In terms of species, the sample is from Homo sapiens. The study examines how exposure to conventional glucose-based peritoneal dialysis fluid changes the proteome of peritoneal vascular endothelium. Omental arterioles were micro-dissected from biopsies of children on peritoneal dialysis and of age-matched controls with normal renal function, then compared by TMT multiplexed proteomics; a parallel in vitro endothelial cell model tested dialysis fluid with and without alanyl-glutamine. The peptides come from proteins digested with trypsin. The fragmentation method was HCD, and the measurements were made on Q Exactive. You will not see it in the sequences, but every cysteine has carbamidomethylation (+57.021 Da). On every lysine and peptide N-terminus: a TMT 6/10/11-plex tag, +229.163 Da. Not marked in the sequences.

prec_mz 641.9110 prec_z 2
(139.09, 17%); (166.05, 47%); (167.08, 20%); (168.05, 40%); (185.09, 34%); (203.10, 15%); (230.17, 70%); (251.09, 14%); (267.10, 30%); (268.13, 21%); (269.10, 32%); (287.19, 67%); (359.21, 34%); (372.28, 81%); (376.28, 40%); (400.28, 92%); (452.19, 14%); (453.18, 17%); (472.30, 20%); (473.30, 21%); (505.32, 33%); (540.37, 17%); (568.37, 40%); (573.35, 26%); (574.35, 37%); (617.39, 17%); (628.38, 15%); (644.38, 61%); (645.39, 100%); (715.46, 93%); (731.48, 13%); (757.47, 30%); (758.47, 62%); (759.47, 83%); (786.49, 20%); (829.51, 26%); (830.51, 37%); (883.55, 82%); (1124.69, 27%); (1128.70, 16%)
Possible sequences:
1. GLPAPIEK: high
Modifications: only the fixed ones; Measured neutral mass: 1281.807 Da
Fragment assignments: 230.17 -> whole tag | 287.19 -> b1 | 372.28 -> a2 | 376.28 -> y1 | 400.28 -> b2 | 505.32 -> y2 | 540.37 -> a4 | 568.37 -> b4 | 715.46 -> y4 | 786.49 -> y5 | 883.55 -> y6